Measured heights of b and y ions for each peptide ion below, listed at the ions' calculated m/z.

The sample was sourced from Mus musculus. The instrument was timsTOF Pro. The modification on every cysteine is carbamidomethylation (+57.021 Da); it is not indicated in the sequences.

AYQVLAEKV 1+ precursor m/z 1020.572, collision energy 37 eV
363.166 691 b3
559.345 661 y5
575.319 397 b5
646.356 999 b6
658.413 705 y6
775.398 911 b7
903.493 646 b8

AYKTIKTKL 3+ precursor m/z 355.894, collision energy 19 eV
353.218 49 b6++
361.245 436 y3
416.287 999 y7++
464.250 338 b4
467.790 211 b8++
489.340 181 y4
497.818 436 y8++
577.334 49 b5
602.424 407 y5
703.471 318 y6
806.477 152 b7

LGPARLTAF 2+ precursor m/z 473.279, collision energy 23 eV
338.171 52 y3
451.255 72 y4
495.304 212 b5
607.356 246 y5
608.388 155 b6
678.393 274 y6
709.436 372 b7
775.446 506 y7
780.473 581 b8
832.468 999 y8